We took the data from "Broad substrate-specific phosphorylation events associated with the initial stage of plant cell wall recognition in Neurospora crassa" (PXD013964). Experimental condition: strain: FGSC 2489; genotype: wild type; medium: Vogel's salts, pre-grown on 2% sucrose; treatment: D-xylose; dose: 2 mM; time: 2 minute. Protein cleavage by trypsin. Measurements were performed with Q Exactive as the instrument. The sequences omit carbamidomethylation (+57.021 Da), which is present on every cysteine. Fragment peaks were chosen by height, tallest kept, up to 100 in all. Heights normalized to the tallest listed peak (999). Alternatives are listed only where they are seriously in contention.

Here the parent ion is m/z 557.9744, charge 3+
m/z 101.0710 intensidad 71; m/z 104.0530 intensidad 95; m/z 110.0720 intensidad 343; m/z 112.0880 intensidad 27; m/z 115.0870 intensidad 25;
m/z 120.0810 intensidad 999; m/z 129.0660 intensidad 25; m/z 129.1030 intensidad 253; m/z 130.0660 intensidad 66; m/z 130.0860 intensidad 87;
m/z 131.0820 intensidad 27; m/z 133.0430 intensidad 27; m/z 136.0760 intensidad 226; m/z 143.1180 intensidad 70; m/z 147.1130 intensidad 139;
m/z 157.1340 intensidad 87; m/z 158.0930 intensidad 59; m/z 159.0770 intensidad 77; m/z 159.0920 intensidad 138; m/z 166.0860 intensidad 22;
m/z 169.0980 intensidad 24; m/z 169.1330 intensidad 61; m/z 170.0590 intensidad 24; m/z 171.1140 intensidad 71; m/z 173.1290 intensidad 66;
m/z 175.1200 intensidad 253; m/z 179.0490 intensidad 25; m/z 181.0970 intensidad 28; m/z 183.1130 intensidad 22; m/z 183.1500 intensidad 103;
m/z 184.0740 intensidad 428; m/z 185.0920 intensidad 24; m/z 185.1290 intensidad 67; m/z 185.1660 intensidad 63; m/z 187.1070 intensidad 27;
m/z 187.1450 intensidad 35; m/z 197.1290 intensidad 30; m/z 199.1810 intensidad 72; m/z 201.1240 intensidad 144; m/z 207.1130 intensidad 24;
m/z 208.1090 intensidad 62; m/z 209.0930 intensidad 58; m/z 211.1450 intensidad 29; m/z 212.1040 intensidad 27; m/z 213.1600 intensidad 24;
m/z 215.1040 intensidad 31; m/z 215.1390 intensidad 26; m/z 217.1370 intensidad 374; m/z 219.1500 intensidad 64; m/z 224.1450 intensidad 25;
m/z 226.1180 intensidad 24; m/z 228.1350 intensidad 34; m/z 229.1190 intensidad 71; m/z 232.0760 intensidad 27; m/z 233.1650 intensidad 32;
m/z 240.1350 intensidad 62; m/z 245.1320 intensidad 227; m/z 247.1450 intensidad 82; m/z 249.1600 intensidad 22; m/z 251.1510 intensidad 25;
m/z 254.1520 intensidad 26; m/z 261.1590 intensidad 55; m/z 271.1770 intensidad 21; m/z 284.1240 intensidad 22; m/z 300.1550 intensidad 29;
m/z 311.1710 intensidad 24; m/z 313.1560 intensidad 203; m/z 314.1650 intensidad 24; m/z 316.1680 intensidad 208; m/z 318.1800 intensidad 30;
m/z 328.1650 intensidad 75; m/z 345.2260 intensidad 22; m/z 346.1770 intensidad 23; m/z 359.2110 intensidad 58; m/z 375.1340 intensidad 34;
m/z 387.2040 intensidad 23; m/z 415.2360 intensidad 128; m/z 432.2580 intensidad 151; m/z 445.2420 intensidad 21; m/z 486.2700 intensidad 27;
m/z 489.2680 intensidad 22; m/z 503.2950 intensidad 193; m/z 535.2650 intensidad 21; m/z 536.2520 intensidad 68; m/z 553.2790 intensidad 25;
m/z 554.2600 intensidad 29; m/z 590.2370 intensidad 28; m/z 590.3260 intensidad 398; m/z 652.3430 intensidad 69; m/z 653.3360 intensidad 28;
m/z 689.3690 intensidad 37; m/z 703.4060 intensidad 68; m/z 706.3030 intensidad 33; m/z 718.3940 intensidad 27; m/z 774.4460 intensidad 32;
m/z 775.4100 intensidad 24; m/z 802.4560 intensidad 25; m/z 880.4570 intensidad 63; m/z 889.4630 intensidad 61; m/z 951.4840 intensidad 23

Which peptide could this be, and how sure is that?
  QPPFTVLDALSASGLR, probability 99%

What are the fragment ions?
* 101.07 = a1
* 112.09 = R-17 immonium
* 120.08 = F immonium
* 158.09 = y1-17
* 175.12 = y1
* 208.11 = b2-18
* 209.09 = b2-17
* 226.12 = b2
* 271.18 = y2-17
* 300.16 = internal-LDA
* 328.17 = internal-PFT-18
* 345.23 = y3
* 346.18 = internal-PFT
* 415.24 = y4-17
* 432.26 = y4
* 445.24 = y9^2
* 486.27 = y5-17
* 503.30 = y5
* 553.28 = b5-18
* 554.26 = b5-17
* 590.33 = y6
* 652.34 = b6-18
* 653.34 = b6-17
* 703.41 = y7
* 774.45 = y8
* 880.46 = b8-18
* 889.46 = y9
* 951.48 = b9-18

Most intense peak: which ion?
m/z: 120.0810 | Ion: F immonium | Description: the immonium ion of phenylalanine

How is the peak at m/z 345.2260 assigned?
The signal at m/z 345.2260 corresponds to y3, namely the last 3 residues (GLR), charge 1+.